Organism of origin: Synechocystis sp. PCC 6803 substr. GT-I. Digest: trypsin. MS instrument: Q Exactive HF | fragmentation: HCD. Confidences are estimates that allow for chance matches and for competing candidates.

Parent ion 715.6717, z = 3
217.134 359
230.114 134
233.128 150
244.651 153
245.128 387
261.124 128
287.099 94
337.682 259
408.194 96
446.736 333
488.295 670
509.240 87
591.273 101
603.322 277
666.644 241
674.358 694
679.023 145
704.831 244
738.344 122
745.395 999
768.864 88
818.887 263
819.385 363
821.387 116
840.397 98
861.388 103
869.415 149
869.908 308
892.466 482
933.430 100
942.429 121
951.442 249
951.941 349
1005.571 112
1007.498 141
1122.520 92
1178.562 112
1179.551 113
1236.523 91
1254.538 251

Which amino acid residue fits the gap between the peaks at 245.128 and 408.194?
Between the peaks lies a gap of 163.066, matching tyrosine (Y), for which the residue mass is 163.063.

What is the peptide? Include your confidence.
1) FPYTTQTQGNN(deam)FAADQRGK	95%

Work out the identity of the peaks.
217.13 [a2+], 230.11 [int TQ], 233.13 [int PY-CO], 244.65 [y4++], 245.13 [b2+], 261.12 [int PY], 287.10 [int GNN(deam)], 337.68 [y6++], 408.19 [b3+], 446.74 [y8++], 488.30 [y4+], 509.24 [b4+], 603.32 [y5+], 666.64 [y18+++], 674.36 [y6+], 738.34 [b6+], 745.40 [y7+], 818.89 [y15++], 819.39 [y15++ M+1], 821.39 [b7-H2O+], 869.42 [y16++], 892.47 [y8+], 942.43 [y17-NH3++], 1007.50 [y9+], 1178.56 [y11+], 1236.52 [b11-NH3+]